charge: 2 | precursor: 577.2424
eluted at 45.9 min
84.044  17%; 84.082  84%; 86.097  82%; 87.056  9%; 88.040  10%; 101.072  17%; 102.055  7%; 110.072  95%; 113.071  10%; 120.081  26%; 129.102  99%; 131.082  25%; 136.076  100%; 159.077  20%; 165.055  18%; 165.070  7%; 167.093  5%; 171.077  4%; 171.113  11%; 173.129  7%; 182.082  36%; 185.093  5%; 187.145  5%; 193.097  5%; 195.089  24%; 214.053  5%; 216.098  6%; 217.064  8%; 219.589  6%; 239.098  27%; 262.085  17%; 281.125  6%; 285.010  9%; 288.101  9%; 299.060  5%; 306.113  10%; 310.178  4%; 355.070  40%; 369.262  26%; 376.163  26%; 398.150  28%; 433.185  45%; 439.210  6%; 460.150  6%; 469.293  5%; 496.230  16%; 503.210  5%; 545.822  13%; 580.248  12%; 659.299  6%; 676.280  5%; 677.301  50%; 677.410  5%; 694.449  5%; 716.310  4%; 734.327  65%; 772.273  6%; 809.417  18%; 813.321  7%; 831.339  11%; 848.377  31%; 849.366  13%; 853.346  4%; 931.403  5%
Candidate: GTM[Oxidation]NGPFGHGY (99%)
Mods: oxidation on M3
Formula: C50H68N14O16S
Error: +3.8 ppm
Explained intensity: 50%
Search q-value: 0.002
Organism: Homo sapiens
Precursor neutral mass: 1152.470 Da
Order not shown by the fragments: G1-T2, H9-G10
Marked peaks: 182.082 is y1, 376.163 is y3, 433.185 is y4, 580.248 is y5, 677.301 is y6, 734.327 is y7, 848.377 is y8, 159.077 is b2, 306.113 is b3, 831.339 is y8-NH3, 931.403 is y9-CH4SO, 288.101 is b3-H2O, 460.150 is b5-NH3, 131.082 is a2, 167.093 is internal-GH-CO, 195.089 is internal-GH, 262.085 is internal-M[Oxidation]N, 439.210 is internal-PFGH, 496.230 is internal-PFGHG, 87.056 is imm. N, 110.072 is imm. H, 120.081 is imm. F, 136.076 is imm. Y

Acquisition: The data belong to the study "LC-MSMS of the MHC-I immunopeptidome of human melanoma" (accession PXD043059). The sample was taken from Homo sapiens. Experimental condition: extract: MHC class I immunoprecipitated peptides. These peptides were analyzed without prior protease digestion. Acquisition instrument: orbitrap.